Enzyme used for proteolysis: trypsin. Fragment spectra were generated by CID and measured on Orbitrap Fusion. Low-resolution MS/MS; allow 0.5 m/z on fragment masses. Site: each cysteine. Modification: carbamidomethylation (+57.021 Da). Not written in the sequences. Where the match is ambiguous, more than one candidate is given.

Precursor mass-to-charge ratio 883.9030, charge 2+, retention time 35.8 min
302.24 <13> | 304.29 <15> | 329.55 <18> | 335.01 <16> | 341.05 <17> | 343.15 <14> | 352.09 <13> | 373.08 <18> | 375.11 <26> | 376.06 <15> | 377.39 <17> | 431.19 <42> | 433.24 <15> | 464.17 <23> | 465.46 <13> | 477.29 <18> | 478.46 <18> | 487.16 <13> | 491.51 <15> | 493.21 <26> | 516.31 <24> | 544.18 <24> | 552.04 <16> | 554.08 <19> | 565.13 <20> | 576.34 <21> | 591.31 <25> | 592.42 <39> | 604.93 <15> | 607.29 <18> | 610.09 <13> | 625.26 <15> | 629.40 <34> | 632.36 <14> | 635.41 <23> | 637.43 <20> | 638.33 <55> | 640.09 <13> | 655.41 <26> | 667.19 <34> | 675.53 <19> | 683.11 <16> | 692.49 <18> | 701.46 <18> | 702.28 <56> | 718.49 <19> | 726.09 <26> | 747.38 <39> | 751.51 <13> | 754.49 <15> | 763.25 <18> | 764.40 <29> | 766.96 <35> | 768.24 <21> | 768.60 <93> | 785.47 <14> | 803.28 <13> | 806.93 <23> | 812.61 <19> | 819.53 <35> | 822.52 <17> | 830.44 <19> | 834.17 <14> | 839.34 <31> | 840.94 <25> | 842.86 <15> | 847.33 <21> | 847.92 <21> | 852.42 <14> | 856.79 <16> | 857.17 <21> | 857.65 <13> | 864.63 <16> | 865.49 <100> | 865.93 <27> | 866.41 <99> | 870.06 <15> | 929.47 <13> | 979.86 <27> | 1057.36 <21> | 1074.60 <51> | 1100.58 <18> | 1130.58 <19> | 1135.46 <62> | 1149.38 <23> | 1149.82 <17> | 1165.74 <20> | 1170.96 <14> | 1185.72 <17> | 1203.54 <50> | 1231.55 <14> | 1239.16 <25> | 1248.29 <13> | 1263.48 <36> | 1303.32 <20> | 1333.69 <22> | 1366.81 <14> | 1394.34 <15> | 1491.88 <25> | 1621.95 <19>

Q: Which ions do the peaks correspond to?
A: 375.11 [y3] | 632.36 [y5] | 747.38 [y6] | 1074.60 [y9] | 1203.54 [y10] | 702.28 [y12++] | 766.96 [y13++] | 493.21 [b4] | 764.40 [b7] | 1135.46 [b10] | 1263.48 [b11]

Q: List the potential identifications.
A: SFEEAEAQKDQEVEK (near certain)

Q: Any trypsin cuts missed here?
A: 1 in total, after K9.

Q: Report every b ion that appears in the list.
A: b4, b7, b10 and b11.

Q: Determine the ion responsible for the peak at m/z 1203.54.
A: Ion: y10. m/z: 1203.54. Corresponds to the last 10 residues (EAQKDQEVEK), charge 1+.

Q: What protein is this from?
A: CCDC113/CCDC96 coiled-coil domain-containing protein (AB1Y20_016955, A0AB34I9R8), residues 372 to 386.